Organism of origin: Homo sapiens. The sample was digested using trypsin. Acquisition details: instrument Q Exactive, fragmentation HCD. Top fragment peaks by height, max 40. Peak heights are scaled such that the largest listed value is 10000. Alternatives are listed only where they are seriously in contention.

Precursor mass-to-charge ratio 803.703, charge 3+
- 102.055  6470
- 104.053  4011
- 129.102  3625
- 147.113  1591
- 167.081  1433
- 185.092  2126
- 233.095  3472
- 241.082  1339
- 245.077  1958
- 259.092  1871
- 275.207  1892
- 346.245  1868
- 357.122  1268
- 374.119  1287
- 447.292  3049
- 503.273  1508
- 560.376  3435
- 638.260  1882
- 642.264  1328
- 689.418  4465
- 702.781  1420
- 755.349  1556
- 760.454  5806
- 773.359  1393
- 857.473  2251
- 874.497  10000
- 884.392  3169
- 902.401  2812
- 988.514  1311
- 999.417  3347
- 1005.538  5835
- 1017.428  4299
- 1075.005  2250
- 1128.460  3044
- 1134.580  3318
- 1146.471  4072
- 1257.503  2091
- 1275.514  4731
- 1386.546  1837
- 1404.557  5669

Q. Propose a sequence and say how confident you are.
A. EMNERLEDEEEMNAELTAKK
Confidence: confident, 99%

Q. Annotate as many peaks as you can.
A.
- y1, 147.113
- y2, 275.207
- y3, 346.245
- y4, 447.292
- y5, 560.376
- y6, 689.418
- y7, 760.454
- y8, 874.497
- y9, 1005.538
- y9++, 503.273
- y10, 1134.580
- y18++, 1075.005
- b6, 773.359
- b7, 902.401
- b8, 1017.428
- b9, 1146.471
- b10, 1275.514
- b10++, 638.260
- b11, 1404.557
- b11++, 702.781
- y1-H2O, 129.102
- y8-NH3, 857.473
- y9-NH3, 988.514
- b3-H2O, 357.122
- b5-H2O, 642.264
- b6-H2O, 755.349
- b7-H2O, 884.392
- b8-H2O, 999.417
- b9-H2O, 1128.460
- b10-H2O, 1257.503
- b11-H2O, 1386.546
- a1, 102.055
- a2, 233.095
- EE-H2O internal, 241.082
- ED internal, 245.077
- EE internal, 259.092
- EDE internal, 374.119
- imm(M), 104.053

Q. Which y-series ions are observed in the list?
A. y1, y2, y3, y4, y5, y6, y7, y8, y9, y10 and y18.

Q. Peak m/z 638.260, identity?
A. That's b10++ at m/z 638.260, in other words the first 10 residues (EMNERLEDEE), charge 2+.